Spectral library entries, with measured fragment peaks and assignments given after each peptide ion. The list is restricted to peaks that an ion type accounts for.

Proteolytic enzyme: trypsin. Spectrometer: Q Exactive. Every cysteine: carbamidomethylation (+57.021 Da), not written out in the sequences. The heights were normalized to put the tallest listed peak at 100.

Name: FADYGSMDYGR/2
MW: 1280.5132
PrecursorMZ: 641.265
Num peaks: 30
104.053 2 immonium M
112.087 2 immonium R-NH3
120.081 100 immonium F
136.076 14 immonium Y
158.093 3 y(1)-NH3
175.119 8 y(1)
187.071 1 AD internal
191.118 26 a(2)
215.114 3 y(2)-NH3
219.113 14 b(2)
221.092 2 YG internal
232.141 3 y(2)
247.075 2 MD internal
251.103 11 DY-CO internal
279.098 2 DY internal
334.109 2 SMD internal
334.140 11 b(3)
336.119 2 DYG internal
378.178 3 y(3)-NH3
391.129 2 GSMD internal
395.204 26 y(3)
493.204 1 y(4)-NH3
510.232 3 y(4)
728.304 4 y(6)
767.315 1 y(7)-H2O
768.304 1 y(7)-NH3
785.325 15 y(7)
948.389 10 y(8)
1063.416 8 y(9)
1134.454 3 y(10)
Probability correct: 99%

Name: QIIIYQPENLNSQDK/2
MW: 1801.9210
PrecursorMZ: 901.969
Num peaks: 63
101.071 15 a(1)
129.102 5 y(1)-H2O
130.086 3 y(1)-NH3
136.076 24 immonium Y
147.113 4 y(1)
199.108 3 PE-CO internal
199.181 20 II-CO internal
200.139 2 NL-CO internal
202.083 1 NS internal
209.092 3 PE-H2O internal
214.155 100 a(2)
216.098 2 SQ internal
224.139 34 b(2)-H2O
225.124 8 b(2)-NH3
226.082 2 EN-H2O internal
226.119 2 QP internal
227.102 6 PE internal
227.175 16 II internal
228.134 6 NL internal
242.150 83 b(2)
244.093 5 EN internal
244.129 4 y(2)-H2O
249.160 7 IY-CO internal
262.140 9 y(2)
277.155 5 IY internal
292.129 19 YQ internal
327.239 1 a(3)
331.125 2 SQD internal
337.223 35 b(3)-H2O
338.207 22 b(3)-NH3
340.260 2 III internal
341.146 19 PEN internal
342.178 1 NLN internal
355.161 1 QPE internal
355.234 48 b(3)
372.187 5 y(3)-H2O
373.172 7 y(3)-NH3
390.198 3 y(3)
405.213 9 IYQ internal
445.168 3 NSQD internal
450.308 8 b(4)-H2O
451.288 7 b(4)-NH3
454.230 9 PENL internal
468.318 6 b(4)
477.231 18 y(4)
518.297 3 IIYQ internal
568.274 7 PENLN internal
574.246 5 y(5)-NH3
591.273 21 y(5)
687.333 2 y(6)-NH3
704.358 10 y(6)
741.429 3 b(6)-H2O
801.375 4 y(7)-NH3
818.400 14 y(7)
947.438 4 y(8)
1026.488 5 y(9)-H2O
1027.469 12 y(9)-NH3
1044.496 53 y(9)
1154.545 5 y(10)-H2O
1155.533 13 y(10)-NH3
1335.621 10 y(11)
1448.699 4 y(12)
1561.792 2 y(13)
Probability correct: 99%

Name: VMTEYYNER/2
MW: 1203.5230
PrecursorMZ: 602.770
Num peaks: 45
102.056 4 immonium E
104.053 29 immonium M
112.087 5 immonium R-NH3
136.076 44 immonium Y
158.093 8 y(1)-NH3
175.119 45 y(1)
203.103 19 TE-CO internal
203.122 100 a(2)
205.101 5 MT-CO internal
213.087 7 TE-H2O internal
215.085 8 MT-H2O internal
216.098 3 NE-CO internal
226.082 2 NE-H2O internal
231.098 23 TE internal
231.116 21 b(2)
233.096 7 MT internal
244.093 7 NE internal
265.119 3 EY-CO internal
278.115 5 YN internal
287.135 5 y(2)-NH3
293.114 4 EY internal
299.139 8 YY-CO internal
304.162 5 y(2)
314.154 4 b(3)-H2O
327.134 4 YY internal
332.164 4 b(3)
344.128 5 MTE-H2O internal
362.138 4 MTE internal
394.161 8 TEY internal
401.179 13 y(3)-NH3
407.157 3 YNE internal
418.204 13 y(3)
441.176 2 YYN internal
564.242 5 y(4)-NH3
581.269 25 y(4)
727.308 5 y(5)-NH3
744.332 50 y(5)
855.365 5 y(6)-H2O
873.374 23 y(6)
956.412 2 y(7)-H2O
957.401 3 y(7)-NH3
974.422 57 y(7)
1087.452 3 y(8)-H2O
1088.453 3 y(8)-H2O 13C
1105.462 10 y(8)
Probability correct: 99%

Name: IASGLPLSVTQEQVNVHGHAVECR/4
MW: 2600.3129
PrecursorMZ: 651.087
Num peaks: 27
101.071 27 immonium Q
110.072 56 immonium H
157.134 71 a(2)
175.119 21 y(1)
183.149 100 LP-CO internal
185.129 53 b(2)
211.145 41 LP internal
212.103 10 TQ-H2O internal
230.114 38 TQ internal
240.098 23 QE-H2O internal
258.108 25 QE internal
258.145 21 SGL internal
280.166 48 PLS-H2O internal
298.177 42 PLS internal
301.187 21 a(4)
311.171 19 b(4)-H2O
329.181 26 b(4)
335.150 45 y(2)
442.266 23 b(5)
483.222 37 y(8)(2+)
634.299 34 y(5)
639.312 21 y(11)(2+)
771.355 19 y(6)
828.378 67 y(7)
965.438 62 y(8)
1064.508 25 y(9)
1178.545 27 y(10)
Probability correct: 99%